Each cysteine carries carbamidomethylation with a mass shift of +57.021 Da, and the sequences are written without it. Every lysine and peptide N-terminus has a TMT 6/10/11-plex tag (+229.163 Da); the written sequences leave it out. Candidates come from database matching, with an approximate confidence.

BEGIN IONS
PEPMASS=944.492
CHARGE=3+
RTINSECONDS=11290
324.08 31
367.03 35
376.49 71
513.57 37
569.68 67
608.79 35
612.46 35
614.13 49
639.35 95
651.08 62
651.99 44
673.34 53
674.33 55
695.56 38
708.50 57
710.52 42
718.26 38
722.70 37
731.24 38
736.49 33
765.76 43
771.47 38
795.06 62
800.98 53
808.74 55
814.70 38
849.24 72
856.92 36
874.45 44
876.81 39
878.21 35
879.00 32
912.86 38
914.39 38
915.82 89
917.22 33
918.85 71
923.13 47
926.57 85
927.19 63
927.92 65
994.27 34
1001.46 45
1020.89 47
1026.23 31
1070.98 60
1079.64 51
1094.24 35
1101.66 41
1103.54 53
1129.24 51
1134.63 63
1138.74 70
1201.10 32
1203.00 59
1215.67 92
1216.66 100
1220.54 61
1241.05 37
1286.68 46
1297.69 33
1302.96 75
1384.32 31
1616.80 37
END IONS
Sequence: TM(ox)PGVFFIYDLSPIMVELTEQR
Assignment confidence: strong, 90%
Alternatives: -
Modifications: oxidation on M2
Share of listed intensity explained: 17%
Bond coverage: 8 of 21
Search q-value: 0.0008
From protein: Endoplasmic reticulum-Golgi intermediate compartment protein 3 (PAPYR_286, A0ABQ8UZP4)
Residues: 341-362
Residues the ladder does not order: T1-P3, G4-I8, Y9-D10, P13-I14, V16-T19, E20-R22
Identified fragments:
| m/z | ion |
|---|---|
| 874.45 | y(7) |
| 1215.67 | y(10) +PIM |
| 1302.96 | y(11) +S |
| 708.50 | y(12)^2 +L |
| 1129.24 | y(19)^2 |
| 1138.74 | b(8) |
| 1616.80 | b(12) |
| 914.39 | b(14)^2 +PI |
| 1201.10 | b(19)^2 |
| 765.76 | b(11)^2 or y(13)^2 |

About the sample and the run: Sample organism: Paratrimastix pyriformis. The sample: material: cells; tmt channels: differential centrifugation subcellular fractions (LOPIT). Proteins were cut into peptides with trypsin. Peptides were fragmented with CID and the spectra were recorded on Orbitrap Fusion. MS2 resolution: low (0.5 m/z tolerance).